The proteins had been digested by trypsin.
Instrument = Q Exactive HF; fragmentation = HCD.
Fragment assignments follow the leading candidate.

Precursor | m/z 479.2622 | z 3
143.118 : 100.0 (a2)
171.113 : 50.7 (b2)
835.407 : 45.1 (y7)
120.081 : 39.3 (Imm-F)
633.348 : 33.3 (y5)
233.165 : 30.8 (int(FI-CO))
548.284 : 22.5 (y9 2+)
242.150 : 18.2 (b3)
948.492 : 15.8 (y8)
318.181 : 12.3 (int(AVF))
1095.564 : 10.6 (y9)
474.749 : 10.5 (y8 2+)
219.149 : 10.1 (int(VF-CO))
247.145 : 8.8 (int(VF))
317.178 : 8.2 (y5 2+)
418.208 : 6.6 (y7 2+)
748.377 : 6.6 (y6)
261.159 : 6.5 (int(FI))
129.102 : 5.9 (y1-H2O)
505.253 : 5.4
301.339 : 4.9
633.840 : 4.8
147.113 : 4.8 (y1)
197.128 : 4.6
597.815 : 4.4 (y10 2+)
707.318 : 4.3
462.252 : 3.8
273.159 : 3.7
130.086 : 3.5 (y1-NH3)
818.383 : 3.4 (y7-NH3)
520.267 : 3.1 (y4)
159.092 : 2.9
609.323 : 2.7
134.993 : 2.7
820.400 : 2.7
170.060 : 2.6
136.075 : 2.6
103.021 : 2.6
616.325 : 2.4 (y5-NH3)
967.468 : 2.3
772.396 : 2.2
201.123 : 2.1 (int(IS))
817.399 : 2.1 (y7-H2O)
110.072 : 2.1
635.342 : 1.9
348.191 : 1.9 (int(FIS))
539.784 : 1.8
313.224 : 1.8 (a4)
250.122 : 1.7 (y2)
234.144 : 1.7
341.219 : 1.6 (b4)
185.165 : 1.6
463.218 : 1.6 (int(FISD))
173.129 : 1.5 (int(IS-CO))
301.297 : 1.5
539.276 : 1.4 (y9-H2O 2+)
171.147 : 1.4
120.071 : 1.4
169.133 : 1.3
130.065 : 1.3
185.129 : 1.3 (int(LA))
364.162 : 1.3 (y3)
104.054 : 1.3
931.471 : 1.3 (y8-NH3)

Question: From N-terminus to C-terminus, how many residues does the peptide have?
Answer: 13 residues in total.

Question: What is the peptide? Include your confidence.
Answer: GLAVFISDIRNCK 99%

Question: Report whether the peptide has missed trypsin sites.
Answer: Missed sites: 1, after R10.

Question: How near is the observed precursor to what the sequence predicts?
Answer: Calculated m/z: 479.2624; error: -0.4 ppm.

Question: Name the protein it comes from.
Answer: AP-2 complex subunit alpha-1 (Ap2a1, P17426), residues 12 to 24 (other genes whose proteins hold it: 1).